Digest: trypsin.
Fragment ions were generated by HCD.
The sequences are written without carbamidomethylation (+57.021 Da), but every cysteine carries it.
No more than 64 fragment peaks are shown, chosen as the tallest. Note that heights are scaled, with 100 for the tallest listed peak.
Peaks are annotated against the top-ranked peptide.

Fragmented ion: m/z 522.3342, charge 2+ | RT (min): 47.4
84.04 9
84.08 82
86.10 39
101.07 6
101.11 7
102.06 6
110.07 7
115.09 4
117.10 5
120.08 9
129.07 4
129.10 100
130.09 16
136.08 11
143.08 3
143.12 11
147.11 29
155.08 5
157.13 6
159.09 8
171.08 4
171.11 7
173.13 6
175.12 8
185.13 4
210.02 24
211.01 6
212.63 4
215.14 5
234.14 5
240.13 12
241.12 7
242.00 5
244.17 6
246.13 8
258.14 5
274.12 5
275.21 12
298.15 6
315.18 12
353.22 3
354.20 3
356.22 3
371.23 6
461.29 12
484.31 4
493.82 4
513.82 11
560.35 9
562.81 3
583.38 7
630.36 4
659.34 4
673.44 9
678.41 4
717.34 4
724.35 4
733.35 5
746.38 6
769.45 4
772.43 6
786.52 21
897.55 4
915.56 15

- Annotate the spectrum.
  147.11: y1+ +K; 275.21: y2+ +K; 461.29: y3+ +W; 560.35: y4+ +V; 673.44: y5+ +I; 786.52: y6+ +I; 915.56: y7+ +E; 258.14: b2+ +KE; 371.23: b3+ +I; 484.31: b4+ +I; 583.38: b5+ +V; 769.45: b6+ +W; 897.55: b7+ +K; 129.10: y1-H2O+; 130.09: y1-NH3+; 240.13: b2-H2O+; 241.12: b2-NH3+; 353.22: b3-H2O+; 354.20: b3-NH3+; 234.14: b4-NH3++; 101.11: a1+; 513.82: precursor-NH3++; 356.22: internal EII; 84.04: imm E-H2O; 84.08: imm K-NH3; 86.10: imm L/I; 102.06: imm E; 159.09: imm W

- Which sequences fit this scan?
  KEIIVWKK
Reliability: almost certain
Other contenders: n/a

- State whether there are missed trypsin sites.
  2 skipped, after K1 and K7.